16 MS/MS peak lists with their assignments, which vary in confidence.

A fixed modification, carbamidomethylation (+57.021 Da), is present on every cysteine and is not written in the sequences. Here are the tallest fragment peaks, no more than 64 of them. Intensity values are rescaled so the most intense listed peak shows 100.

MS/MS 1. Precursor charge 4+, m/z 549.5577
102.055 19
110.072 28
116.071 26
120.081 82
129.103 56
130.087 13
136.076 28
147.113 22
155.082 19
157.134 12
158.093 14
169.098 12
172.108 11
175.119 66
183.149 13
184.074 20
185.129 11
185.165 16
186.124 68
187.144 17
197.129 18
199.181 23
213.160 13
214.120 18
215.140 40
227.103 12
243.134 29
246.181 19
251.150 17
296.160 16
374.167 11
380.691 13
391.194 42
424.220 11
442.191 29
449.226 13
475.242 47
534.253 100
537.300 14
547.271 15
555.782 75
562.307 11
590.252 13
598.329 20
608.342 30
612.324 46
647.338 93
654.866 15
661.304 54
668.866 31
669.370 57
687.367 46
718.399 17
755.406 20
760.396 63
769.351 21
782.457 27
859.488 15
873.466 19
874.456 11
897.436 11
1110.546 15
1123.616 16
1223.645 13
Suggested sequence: NVKGPVREDDILVLLE(+14.02)SER (prob. 90%)
Calculated monoisotopic mass: 2194.1957 Da; Share of listed intensity explained: 37%; Bonds covered: 9 of 18
Identified fragments: imm. E 102.055; y1-NH3 158.093; y1 175.119; a2 186.124; b2 214.120; y3-NH3 374.167; y3 391.194; y4 534.253; b10-NH3 2+ 547.271; b10 2+ 555.782; b11 2+ 612.324; y5 647.338; b12 2+ 668.866; b13 2+ 718.399; y7 859.488; b10 1110.546; b11 1223.645

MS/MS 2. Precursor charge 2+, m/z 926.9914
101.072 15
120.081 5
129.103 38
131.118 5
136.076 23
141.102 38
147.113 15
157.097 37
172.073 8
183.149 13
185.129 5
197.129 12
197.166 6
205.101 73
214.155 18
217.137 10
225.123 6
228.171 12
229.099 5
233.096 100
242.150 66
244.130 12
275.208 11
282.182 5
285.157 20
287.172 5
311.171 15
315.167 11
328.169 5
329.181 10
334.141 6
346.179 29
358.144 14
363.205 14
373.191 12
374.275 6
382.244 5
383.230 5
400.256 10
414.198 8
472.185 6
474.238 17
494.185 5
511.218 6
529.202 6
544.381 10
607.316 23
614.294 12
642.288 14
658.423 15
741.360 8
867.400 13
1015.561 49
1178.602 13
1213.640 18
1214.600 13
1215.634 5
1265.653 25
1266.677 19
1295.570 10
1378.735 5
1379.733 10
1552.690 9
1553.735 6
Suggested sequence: TMLQISYPMENGIVKK isolated at M+1 (prob. 99%)
Calculated monoisotopic mass: 1850.9634 Da; Share of listed intensity explained: 53%; Bonds covered: 10 of 15
Identified fragments: imm. Q 101.072; y1-H2O 129.103; imm. Y 136.076; y1 147.113; a2 205.101; b2 233.096; y2 275.208; internal NGI 285.157; internal QIS-H2O 311.171; b3-H2O 328.169; internal QIS 329.181; b3 346.179; internal PME 358.144; internal MLQ 373.191; y3 374.275; internal ENGI 414.198; internal PMEN 472.185; b4 474.238; y5 544.381; internal PMENGI 642.288; y6 658.423; y9 1015.561; y11 1265.653; y12 1378.735; y12 13C 1379.733

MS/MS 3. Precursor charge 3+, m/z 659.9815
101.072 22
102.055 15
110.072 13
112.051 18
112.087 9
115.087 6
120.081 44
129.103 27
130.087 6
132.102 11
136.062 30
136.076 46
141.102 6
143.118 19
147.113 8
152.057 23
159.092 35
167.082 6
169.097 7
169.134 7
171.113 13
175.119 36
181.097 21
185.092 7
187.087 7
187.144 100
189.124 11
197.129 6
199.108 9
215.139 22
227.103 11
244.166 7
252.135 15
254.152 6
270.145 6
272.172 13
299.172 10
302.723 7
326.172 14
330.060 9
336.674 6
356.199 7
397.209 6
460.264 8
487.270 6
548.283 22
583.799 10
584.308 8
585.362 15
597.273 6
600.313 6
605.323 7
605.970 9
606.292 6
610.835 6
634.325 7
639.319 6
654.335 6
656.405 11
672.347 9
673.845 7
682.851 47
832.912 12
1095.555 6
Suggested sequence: TNSFVGTEEY(+79.97)IAPEVIK isolated at M+1 (prob. 35%) / T(+79.97)NSFVGTEEYIAPEVIK isolated at M+1 (prob. 5%) / TNS(+79.97)FVGTEEYIAPEVIK isolated at M+1 (prob. 5%) / TNSFVGT(+79.97)EEYIAPEVIK isolated at M+1 (prob. 5%) / none of these (prob. 50%)
The fragments leave the site open.
Identified fragments, taking the likeliest candidate: imm. E 102.055; imm. F 120.081; y1-H2O 129.103; y1-NH3 130.087; imm. Y 136.076; y1 147.113; y5 585.362; b6 606.292; y6 656.405

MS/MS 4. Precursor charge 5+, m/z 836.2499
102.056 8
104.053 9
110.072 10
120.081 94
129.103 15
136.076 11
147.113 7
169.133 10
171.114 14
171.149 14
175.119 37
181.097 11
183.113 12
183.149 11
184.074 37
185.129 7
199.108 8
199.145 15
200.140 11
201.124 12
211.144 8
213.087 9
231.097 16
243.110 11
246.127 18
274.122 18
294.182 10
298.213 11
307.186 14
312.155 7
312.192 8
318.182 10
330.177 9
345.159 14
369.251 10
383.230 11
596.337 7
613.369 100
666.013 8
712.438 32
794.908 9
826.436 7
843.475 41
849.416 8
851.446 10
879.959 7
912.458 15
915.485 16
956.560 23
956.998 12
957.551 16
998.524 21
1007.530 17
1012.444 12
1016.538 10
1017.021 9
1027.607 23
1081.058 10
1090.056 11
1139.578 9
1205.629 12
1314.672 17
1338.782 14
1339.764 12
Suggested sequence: CIAKPENVPETVHLLGATTFVTEVTEPTLALMVPLLDR isolated at M+2 (prob. 90%)
Calculated monoisotopic mass: 4174.2058 Da; Share of listed intensity explained: 74%; Bonds covered: 17 of 37
Identified fragments: imm. E 102.056; imm. M 104.053; imm. H 110.072; imm. F 120.081; internal LG 171.114; y1 175.119; internal PT-H2O 181.097; internal TV-H2O 183.113; internal PL-CO 183.149; internal IA 185.129; internal PT 199.108; internal AK 200.140; internal TV 201.124; internal PL 211.144; internal ET-H2O 213.087; internal ET 231.097; a2 246.127; b2 274.122; internal PTL-H2O 294.182; internal LAL 298.213; y5 2+ 307.186; internal PTL 312.192; b3 345.159; internal PTLA 383.230; y5-NH3 596.337; y5 613.369; y6 712.438; b14 2+ 794.908; y7-NH3 826.436; y7 843.475; b15 2+ 851.446; b16 2+ 879.959; b8 912.458; b17 2+ 915.485; y8 956.560; b18-H2O 2+ 956.998; b19-H2O 2+ 1007.530; b19 2+ 1016.538; y9 1027.607; b20-H2O 2+ 1081.058; b20 2+ 1090.056; b21 2+ 1139.578; y12 1338.782

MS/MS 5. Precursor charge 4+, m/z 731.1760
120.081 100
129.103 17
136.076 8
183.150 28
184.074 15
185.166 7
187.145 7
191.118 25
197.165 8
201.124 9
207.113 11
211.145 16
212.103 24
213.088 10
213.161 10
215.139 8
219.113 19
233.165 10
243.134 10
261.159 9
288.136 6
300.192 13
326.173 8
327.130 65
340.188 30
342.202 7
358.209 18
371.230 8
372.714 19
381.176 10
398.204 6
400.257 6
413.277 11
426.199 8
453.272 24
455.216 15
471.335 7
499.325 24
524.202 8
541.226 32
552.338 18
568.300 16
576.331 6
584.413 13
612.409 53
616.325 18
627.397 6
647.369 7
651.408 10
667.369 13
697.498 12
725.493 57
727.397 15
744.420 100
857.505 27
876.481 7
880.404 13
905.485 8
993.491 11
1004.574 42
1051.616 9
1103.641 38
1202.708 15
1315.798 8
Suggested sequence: KASLVLIPNDVDPIELVVFLPALCRK isolated at M+2 (prob. 98%)
Calculated monoisotopic mass: 2918.6667 Da; Share of listed intensity explained: 80%; Bonds covered: 13 of 25
Identified fragments: imm. F 120.081; y1-H2O 129.103; internal IP-CO 183.150; internal LV-CO 185.166; internal SL 201.124; internal IP 211.145; internal PN 212.103; internal DP 213.088; internal LV 213.161; internal IE-CO 215.139; internal FL-CO 233.165; internal IE 243.134; internal FL 261.159; internal SLV 300.192; internal DPI 326.173; internal PND 327.130; internal PIE 340.188; internal ELV 342.202; internal ASLV 371.230; y6 2+ 372.714; b4 400.257; internal SLVL 413.277; internal PNDV 426.199; internal PIEL 453.272; internal DPIE 455.216; b5 499.325; internal PNDVD 541.226; internal PIELV 552.338; y4 576.331; a6 584.413; b6 612.409; y5 647.369; internal PIELVV 651.408; a7 697.498; b7 725.493; y6-NH3 727.397; y6 744.420; y7 857.505; y8 1004.574; b10 1051.616; y9 1103.641; y10 1202.708; y11 1315.798

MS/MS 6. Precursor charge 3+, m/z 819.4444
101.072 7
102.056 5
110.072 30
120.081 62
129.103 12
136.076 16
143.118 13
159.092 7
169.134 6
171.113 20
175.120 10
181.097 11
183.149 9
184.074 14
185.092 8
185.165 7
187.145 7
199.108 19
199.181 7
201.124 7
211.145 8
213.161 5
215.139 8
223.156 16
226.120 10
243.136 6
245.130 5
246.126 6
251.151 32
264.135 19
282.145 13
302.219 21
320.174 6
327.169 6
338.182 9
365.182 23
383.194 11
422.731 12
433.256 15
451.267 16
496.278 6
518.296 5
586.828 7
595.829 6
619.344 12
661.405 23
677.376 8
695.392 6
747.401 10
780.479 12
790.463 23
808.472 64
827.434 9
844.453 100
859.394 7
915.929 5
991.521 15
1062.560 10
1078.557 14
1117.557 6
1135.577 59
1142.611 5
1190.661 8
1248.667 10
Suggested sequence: HLSLPLFPTTTIGSFPQTSE(+14.02)IR (prob. 80%) / HLSLPLFPTTTIGSFPQTSEIR(+14.02) (prob. 10%) / none of these (prob. 10%)
The fragments leave the site open.
Identified fragments, taking the likeliest candidate: imm. Q 101.072; imm. H 110.072; imm. F 120.081; internal IG-CO 143.118; internal IG 171.113; y1 175.120; internal PT-H2O 181.097; internal LP-CO 183.149; internal TI-CO 187.145; internal PT 199.108; internal LS 201.124; internal LP 211.145; internal TI 215.139; a2 223.156; internal PQ 226.120; internal FP 245.130; b2 251.151; b3-H2O 320.174; internal PQT 327.169; b3 338.182; y7 2+ 422.731; b4-H2O 433.256; b4 451.267; y4 518.296; b11-H2O 2+ 595.829; y5 619.344; b6 661.405; y6 747.401; a7 780.479; b7-H2O 790.463; b7 808.472; y7-NH3 827.434; y7 844.453; y8 991.521; y9 1078.557; y10-H2O 1117.557; y10 1135.577; b11-H2O 1190.661; y11 1248.667

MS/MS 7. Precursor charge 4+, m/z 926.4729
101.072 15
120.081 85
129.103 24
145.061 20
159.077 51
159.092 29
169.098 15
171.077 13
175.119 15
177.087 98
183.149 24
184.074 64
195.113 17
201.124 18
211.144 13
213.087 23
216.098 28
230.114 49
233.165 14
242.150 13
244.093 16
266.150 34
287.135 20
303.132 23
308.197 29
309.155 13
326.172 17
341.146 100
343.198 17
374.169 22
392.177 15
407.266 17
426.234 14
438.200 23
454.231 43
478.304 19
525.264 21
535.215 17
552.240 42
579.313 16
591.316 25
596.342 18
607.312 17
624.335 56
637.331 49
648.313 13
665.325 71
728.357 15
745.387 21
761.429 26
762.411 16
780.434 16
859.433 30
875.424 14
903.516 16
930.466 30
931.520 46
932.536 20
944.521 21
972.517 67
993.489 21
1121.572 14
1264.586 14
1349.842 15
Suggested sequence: VAPDQLPPLPPNEN(+0.98)LPPAPIDSSIDKWFFISGASA isolated at M+1 (prob. 25%) / VAPDQLPPLPPN(+0.98)ENLPPAPIDSSIDKWFFISGASA isolated at M+1 (prob. 20%) / VAPDQLPPLPPNENLPPAPIDSSIDKWFFISGASA isolated at M+2 (prob. 10%) / none of these (prob. 45%)
Deamidation and a 13C precursor both add about 1 Da.
Identified fragments, taking the likeliest candidate: imm. Q 101.072; imm. F 120.081; y2-H2O 159.077; imm. W 159.092; y2 177.087; internal SGA 216.098; y3-H2O 230.114; internal PPA 266.150; y4-H2O 287.135; internal SGAS 303.132; internal LPP 308.197; internal PPN 309.155; internal N(+0.98)LP 326.172; internal PDQ 341.146; y5-H2O 374.169; y5 392.177; internal PPNE 438.200; internal PDQL 454.231; internal PPAPID 591.316; a6 596.342; b6-NH3 607.312; b6 624.335; y32 4+ 859.433; b9 931.520

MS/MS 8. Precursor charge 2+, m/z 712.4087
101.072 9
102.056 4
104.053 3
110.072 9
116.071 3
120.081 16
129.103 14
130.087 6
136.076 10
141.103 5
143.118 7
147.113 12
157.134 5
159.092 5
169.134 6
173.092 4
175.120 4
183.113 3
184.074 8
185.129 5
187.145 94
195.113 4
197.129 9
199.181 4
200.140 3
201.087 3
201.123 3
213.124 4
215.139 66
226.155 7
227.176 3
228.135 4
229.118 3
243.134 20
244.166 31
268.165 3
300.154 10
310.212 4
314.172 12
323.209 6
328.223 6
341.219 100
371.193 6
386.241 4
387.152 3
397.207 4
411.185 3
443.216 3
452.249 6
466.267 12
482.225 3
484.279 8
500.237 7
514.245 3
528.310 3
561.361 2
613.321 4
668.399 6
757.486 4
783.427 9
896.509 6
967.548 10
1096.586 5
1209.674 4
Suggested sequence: TLLEAIDAIE(+14.02)PPK (prob. 90%)
Calculated monoisotopic mass: 1422.7970 Da; Share of listed intensity explained: 77%; Bonds covered: 10 of 12
Identified fragments: imm. E 102.056; y1-H2O 129.103; y1-NH3 130.087; y1 147.113; internal AI-CO 157.134; internal EA-CO 173.092; internal AI 185.129; a2 187.145; internal PP 195.113; b2-H2O 197.129; internal LL-CO 199.181; internal EA 201.087; internal ID-CO 201.123; b2 215.139; y2-H2O 226.155; internal LL 227.176; internal ID 229.118; internal LE 243.134; y2 244.166; internal AID 300.154; b3-H2O 310.212; internal LEA 314.172; y3-H2O 323.209; b3 328.223; y3 341.219; internal AIDA 371.193; internal DAIE(+14.02) 443.216; y4-H2O 466.267; y4 484.279; y6 668.399; y7 783.427; y8 896.509; y9 967.548; y10 1096.586; y11 1209.674

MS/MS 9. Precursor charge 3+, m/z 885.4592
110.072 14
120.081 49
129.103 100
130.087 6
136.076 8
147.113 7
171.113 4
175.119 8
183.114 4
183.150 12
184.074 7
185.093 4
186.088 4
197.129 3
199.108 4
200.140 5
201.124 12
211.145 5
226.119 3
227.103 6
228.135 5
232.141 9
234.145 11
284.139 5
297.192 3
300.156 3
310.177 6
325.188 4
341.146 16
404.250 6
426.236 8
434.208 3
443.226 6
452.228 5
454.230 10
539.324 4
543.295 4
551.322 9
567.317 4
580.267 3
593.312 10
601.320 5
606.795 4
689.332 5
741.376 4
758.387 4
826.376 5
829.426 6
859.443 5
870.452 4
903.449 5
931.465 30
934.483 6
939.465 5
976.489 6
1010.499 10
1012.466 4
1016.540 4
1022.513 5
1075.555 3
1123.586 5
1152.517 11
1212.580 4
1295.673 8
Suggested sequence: DLKPENILLDANGHIALCDFGLSK isolated at M+1 (prob. 50%) / DLKPENILLDAN(+0.98)GHIALCDFGLSK (prob. 30%) / DLKPEN(+0.98)ILLDANGHIALCDFGLSK (prob. 5%)
Deamidation and a 13C precursor both add about 1 Da.
Identified fragments, taking the likeliest candidate: imm. H 110.072; imm. F 120.081; y1-H2O 129.103; y1-NH3 130.087; y1 147.113; a2 201.124; y2 234.145; internal LDA 300.156; internal PEN 341.146; y4 404.250; internal PENI 454.230; y5 551.322; b10-H2O 2+ 567.317; y7 826.376; y8 939.465; y9 1010.499; y10 1123.586

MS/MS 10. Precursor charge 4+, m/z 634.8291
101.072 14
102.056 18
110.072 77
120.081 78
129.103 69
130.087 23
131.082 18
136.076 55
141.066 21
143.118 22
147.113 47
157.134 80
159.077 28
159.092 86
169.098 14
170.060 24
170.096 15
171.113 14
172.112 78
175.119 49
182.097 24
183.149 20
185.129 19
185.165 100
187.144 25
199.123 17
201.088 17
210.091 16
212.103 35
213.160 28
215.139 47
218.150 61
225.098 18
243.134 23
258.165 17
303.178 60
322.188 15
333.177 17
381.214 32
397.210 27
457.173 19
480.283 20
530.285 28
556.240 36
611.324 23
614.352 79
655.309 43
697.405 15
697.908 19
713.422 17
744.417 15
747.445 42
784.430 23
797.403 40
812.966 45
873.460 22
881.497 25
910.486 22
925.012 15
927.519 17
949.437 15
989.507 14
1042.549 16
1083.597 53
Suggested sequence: no confident match

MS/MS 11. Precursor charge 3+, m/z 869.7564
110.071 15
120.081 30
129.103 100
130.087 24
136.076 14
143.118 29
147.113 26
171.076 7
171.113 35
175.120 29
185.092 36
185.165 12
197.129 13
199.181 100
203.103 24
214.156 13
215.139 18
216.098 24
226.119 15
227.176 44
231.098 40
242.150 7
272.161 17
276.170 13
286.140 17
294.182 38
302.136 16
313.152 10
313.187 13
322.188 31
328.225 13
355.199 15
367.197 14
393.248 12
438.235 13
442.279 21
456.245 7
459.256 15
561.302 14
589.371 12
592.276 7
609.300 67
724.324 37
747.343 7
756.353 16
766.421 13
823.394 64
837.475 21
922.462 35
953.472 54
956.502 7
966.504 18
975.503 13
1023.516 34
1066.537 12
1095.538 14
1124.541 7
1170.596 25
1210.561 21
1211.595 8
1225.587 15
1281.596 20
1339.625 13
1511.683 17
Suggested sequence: AVTTTSSSSSSSAINTTTVVDSAEFR isolated at M+1 (prob. 95%)
Calculated monoisotopic mass: 2605.2355 Da; Share of listed intensity explained: 31%; Bonds covered: 10 of 25
Identified fragments: imm. F 120.081; a2 143.118; b2 171.113; y1 175.120; y3 2+ 226.119; b3 272.161; internal VDS 302.136; y2 322.188; b4-H2O 355.199; b5-H2O 456.245; y5-NH3 592.276; y5 609.300; y6 724.324; y7 823.394; y8 922.462; y9 1023.516

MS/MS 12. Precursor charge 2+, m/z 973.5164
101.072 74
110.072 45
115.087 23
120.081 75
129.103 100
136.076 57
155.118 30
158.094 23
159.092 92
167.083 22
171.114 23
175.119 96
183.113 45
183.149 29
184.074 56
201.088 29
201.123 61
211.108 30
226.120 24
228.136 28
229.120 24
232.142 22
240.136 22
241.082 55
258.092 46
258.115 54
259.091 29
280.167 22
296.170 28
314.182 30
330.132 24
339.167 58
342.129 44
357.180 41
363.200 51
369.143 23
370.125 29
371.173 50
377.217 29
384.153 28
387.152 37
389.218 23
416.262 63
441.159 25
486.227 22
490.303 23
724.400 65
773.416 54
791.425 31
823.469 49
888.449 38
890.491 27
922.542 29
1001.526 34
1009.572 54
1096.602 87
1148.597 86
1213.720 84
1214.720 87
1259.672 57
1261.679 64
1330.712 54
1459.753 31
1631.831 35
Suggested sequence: KNAPCIIFIDEIDAIGR isolated at M+1 (prob. 99%)
Calculated monoisotopic mass: 1944.0139 Da; Share of listed intensity explained: 26%; Bonds covered: 9 of 16
Identified fragments: imm. F 120.081; y1-NH3 158.094; y1 175.119; b2-NH3 226.120; y2 232.142; b3-H2O 296.170; b3 314.182; internal DAIG 357.180; internal PCI 371.173; y4 416.262; y7 773.416; y8 888.449; y9 1001.526; y10 1148.597; y11 1261.679

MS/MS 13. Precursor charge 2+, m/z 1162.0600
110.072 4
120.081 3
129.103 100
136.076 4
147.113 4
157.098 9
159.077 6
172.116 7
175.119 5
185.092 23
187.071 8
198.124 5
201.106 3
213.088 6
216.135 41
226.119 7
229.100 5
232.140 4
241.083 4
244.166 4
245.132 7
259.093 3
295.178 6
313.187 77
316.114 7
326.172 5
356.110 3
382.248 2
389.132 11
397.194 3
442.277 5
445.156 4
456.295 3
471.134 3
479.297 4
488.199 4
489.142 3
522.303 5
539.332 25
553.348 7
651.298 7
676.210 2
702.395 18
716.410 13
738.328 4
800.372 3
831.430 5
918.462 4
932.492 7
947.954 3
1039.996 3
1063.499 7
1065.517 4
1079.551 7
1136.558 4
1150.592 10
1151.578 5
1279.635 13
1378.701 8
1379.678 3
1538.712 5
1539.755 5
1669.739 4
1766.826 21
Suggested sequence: no reliable match

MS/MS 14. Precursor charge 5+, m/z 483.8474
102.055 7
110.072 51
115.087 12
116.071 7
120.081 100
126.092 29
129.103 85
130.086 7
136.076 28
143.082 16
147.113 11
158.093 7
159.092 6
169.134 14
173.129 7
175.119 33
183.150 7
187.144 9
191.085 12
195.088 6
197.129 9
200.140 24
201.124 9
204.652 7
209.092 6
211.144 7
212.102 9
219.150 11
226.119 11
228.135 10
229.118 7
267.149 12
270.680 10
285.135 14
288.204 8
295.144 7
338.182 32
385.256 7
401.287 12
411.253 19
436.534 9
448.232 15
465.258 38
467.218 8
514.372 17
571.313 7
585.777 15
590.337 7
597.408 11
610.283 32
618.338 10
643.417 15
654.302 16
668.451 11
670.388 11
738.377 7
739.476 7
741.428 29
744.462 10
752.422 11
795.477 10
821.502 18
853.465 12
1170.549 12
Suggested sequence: DKKPVFFVFHGGSGSSKE(+14.02)EYR (prob. 30%) / DKKPVFFVFHGGSGSSKEE(+14.02)YR (prob. 10%) / none of these (prob. 60%)
The fragments leave the site open.
Identified fragments, taking the likeliest candidate: imm. E 102.055; imm. H 110.072; imm. F 120.081; imm. Y 136.076; y1-NH3 158.093; y1 175.119; b2-H2O 226.119; y2 338.182; y12 3+ 436.534; y11 2+ 585.777; internal PVFFV 590.337; y4 610.283; y12 2+ 654.302; y5 738.377

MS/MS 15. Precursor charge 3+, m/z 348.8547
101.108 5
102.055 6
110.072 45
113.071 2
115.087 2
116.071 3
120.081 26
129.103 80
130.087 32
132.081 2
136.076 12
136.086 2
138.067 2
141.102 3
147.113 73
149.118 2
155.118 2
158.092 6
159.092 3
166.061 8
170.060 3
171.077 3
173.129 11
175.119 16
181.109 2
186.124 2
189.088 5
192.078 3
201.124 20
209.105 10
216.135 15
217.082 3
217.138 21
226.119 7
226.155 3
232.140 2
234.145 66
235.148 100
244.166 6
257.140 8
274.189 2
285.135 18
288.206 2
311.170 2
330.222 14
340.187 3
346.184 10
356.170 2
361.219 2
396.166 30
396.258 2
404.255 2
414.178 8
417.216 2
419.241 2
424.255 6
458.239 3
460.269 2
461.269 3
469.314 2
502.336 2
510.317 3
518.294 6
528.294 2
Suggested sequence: unidentified

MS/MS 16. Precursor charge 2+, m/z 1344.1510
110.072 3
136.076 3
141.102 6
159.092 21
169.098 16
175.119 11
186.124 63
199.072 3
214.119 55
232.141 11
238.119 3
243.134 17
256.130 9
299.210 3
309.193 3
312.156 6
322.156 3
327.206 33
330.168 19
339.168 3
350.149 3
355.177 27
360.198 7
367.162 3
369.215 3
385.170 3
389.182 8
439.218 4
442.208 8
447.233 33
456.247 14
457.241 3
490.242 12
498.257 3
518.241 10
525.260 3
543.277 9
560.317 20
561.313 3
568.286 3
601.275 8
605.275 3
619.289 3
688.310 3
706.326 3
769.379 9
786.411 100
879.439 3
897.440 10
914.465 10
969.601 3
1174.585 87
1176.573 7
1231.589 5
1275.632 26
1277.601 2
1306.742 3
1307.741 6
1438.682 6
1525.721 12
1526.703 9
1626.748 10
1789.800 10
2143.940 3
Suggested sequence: NVLESPAWYTSYTPYQPEISQGR isolated at M+1 (prob. 99%)
Calculated monoisotopic mass: 2685.2711 Da; Share of listed intensity explained: 87%; Bonds covered: 17 of 22
Identified fragments: imm. Y 136.076; internal PA-CO 141.102; imm. W 159.092; internal PA 169.098; y1 175.119; a2 186.124; b2 214.119; y2 232.141; internal SPA-H2O 238.119; internal LE 243.134; internal SPA 256.130; a3 299.210; b3-H2O 309.193; internal LES-H2O 312.156; internal WY-CO 322.156; b3 327.206; internal LES 330.168; internal WY 350.149; internal PAW 355.177; y3 360.198; internal ESPA 385.170; internal PYQ 389.182; b4-NH3 439.218; internal SPAW 442.208; y4 447.233; b4 456.247; internal PAWY 518.241; b5-H2O 525.260; b5 543.277; y5 560.317; internal PAWYT 619.289; y7-NH3 769.379; y7 786.411; b8-H2O 879.439; b8 897.440; y8 914.465; y10 1174.585; y11 1275.632; y22-H2O 2+ 1277.601; y12 1438.682; y13 1525.721; y14 1626.748

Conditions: Material from Neurospora crassa was analysed. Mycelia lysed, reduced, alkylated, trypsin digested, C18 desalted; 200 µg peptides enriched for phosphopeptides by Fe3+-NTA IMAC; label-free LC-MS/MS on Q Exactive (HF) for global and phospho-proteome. The peptides result from digestion with trypsin.